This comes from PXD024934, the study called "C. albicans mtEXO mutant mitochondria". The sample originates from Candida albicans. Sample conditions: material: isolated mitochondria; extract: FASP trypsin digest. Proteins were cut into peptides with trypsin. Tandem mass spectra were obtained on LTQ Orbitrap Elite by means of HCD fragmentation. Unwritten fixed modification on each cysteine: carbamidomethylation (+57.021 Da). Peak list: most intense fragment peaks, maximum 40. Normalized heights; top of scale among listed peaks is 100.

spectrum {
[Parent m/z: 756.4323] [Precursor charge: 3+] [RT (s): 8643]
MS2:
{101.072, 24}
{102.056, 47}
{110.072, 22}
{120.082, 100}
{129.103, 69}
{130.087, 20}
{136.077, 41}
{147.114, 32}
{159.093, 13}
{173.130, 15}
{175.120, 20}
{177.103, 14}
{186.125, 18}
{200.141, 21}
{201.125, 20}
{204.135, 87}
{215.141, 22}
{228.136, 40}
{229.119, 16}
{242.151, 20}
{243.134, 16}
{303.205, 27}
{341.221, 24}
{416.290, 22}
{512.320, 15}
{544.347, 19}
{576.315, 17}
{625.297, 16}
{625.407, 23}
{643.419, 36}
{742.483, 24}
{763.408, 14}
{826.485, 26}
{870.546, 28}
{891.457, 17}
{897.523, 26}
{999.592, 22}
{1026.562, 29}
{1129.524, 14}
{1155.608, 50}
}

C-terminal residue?
That is lysine (K).

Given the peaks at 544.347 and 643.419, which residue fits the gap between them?
A residue mass of 99.068, that of valine (V), matches the observed gap of 99.072.

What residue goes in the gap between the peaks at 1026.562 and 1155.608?
With a residue mass of 129.043, glutamate (E) matches the gap of 129.046.

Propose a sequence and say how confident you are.
IREILSNAEELEQVVQLVGK
Chance of being right: 0.99

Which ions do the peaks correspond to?
147.114,y1
204.135,y2
303.205,y3
416.290,y4
544.347,y5
643.419,y6
742.483,y7
870.546,y8
999.592,y9
512.320,b4
625.407,b5
826.485,b7
897.523,b8
1026.562,b9
1155.608,b10
763.408,b13²⁺
129.103,y1-H2O
130.087,y1-NH3
186.125,y2-H2O
173.130,int LS-CO
200.141,int QV-CO
201.125,int LS
215.141,int EI-CO
228.136,int QV
242.151,int QL
243.134,int EI
341.221,int VQL
101.072,imm Q
102.056,imm E

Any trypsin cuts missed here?
No cut occurred after R2, so the count is 1.

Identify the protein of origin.
V-type proton ATPase catalytic subunit A (TFP1, Q5AJB1), residues 486 to 505.